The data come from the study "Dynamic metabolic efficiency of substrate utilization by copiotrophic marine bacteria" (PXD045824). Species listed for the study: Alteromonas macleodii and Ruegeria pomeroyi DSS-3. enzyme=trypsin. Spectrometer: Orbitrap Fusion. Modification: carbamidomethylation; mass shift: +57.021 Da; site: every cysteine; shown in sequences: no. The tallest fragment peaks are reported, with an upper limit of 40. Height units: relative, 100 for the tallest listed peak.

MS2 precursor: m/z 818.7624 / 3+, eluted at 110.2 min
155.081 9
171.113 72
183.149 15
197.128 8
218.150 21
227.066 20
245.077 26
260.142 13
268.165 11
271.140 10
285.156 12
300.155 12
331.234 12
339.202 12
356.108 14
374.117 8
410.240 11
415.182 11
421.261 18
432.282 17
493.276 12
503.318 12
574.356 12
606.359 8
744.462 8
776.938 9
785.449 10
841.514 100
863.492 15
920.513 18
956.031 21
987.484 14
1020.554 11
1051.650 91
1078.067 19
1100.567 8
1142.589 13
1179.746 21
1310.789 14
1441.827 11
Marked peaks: 218.150 -> y2 +AK | 331.234 -> y3 +L | 432.282 -> y4 +T | 503.318 -> y5 +A | 574.356 -> y6 +A | 744.462 -> y8 +GL | 841.514 -> y9 +P | 421.261 -> y9(2+) | 1051.650 -> y11 +PI | 1179.746 -> y12 +K | 1310.789 -> y13 +M | 1441.827 -> y14 +M | 785.449 -> y15(2+) +Q | 863.492 -> y17(2+) +GV | 920.513 -> y18(2+) +N | 956.031 -> y19(2+) +A | 1020.554 -> y20(2+) +E | 1078.067 -> y21(2+) +D | 1142.589 -> y22(2+) +E | 171.113 -> b2 +GL | 300.155 -> b3 +E | 415.182 -> b4 +D | 776.938 -> y15-NH3(2+) | 155.081 -> int(PG) | 227.066 -> int(ED-H2O) | 245.077 -> int(ED) | 260.142 -> int(MK) | 268.165 -> int(IPG) | 271.140 -> int(NGV) | 285.156 -> int(GVQ) | 339.202 -> int(PGLA) | 356.108 -> int(EDE-H2O) | 374.117 -> int(EDE) | 410.240 -> int(PGLAA)
Best match: GLEDEANGVQMMKPIPGLAATLAK 99%
Chemical formula: C106H180N28O34S2
Precursor mass error: -0.2 ppm
Source protein: fructose-bisphosphate aldolase (fda, Q5LS70)
Protein's organism: Ruegeria pomeroyi
Order taken from the database: G1-L2, G8-V9, P14-I15, G17-L18, A23-K24